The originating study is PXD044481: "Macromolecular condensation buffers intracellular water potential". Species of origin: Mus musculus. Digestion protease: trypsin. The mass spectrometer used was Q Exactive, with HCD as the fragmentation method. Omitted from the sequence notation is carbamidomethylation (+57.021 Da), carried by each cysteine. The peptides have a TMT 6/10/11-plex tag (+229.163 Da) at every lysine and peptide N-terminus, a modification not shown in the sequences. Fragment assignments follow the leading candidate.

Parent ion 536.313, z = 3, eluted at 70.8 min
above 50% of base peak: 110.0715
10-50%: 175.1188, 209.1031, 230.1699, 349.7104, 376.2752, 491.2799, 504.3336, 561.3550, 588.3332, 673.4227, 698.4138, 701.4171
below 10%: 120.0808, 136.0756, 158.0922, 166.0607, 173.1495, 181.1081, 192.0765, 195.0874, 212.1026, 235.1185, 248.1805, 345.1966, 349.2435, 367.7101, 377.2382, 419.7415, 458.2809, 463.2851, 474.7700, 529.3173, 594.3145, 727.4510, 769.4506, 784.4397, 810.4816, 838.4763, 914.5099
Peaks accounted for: {"H immonium": 110.07, "F immonium": 120.08, "int. HA-CO": 181.11, "int. HG": 195.09, "int. HA": 209.10, "int. NP": 212.10, "cleaved tag": 230.17, "a1": 349.24, "y4 2+": 349.71, "y1": 376.28, "b1": 377.24, "b5 2+": 419.74, "a2": 463.29, "b2": 491.28, "y2": 504.33, "y3": 561.36, "b3": 588.33, "a4": 673.42, "y4": 698.41, "b4": 701.42, "y5": 769.45, "a5": 810.48, "b5": 838.48}
Proposed peptides:
1) FNPLHAHGQK (prob. 0.99)
Formula: C68[13C]8H117N19[15N]2O17; Theoretical neutral mass: 1605.9145 Da; Intensity explained: 81%; Bonds covered: 9 of 9; From protein: CCN family member 1 (Ccn1, P18406); Organism: Mus musculus